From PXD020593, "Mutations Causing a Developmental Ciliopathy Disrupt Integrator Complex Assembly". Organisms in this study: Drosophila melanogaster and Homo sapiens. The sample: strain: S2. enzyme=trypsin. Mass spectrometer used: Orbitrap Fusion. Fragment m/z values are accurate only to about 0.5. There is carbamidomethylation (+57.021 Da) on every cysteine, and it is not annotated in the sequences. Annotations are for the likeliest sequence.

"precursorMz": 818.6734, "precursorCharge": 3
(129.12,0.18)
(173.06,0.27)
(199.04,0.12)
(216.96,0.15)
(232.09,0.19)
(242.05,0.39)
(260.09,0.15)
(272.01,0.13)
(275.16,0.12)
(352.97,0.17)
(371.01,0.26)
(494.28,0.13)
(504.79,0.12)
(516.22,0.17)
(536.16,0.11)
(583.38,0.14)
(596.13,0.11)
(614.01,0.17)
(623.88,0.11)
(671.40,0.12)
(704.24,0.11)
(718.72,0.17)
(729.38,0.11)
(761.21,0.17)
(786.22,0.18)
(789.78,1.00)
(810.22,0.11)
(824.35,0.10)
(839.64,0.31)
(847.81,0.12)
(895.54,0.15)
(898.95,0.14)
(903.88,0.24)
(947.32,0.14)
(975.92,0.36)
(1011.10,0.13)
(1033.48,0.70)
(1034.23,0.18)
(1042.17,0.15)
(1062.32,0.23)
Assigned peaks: 275.16 y2 | 516.22 y4 | 1062.32 y9 | 761.21 y13^2+ | 789.78 y14^2+ | 839.64 y15^2+ | 903.88 y16^2+ | 947.32 y17^2+ | 975.92 y18^2+ | 1033.48 y19^2+ | 173.06 b2 | 260.09 b3 | 1034.23 b20^2+ | 129.12 y1-H2O | 729.38 y6-NH3 | 242.05 b3-H2O | 232.09 a3
Putative IDs: {"DGSEN(+0.98)GSEVGSNEESDNDDKIQK": "95%"}
Mods: deamidation on N5; Formula: C94H148N28O49; Monoisotopic mass: 2452.9950 Da; Error: +1.4 ppm; Explained intensity: 60%; Taxon: Drosophila melanogaster; Measured neutral mass: 2452.998 Da; Residues the ladder does not order: D1-G2, S11-E14, S15-D19, Q22-K23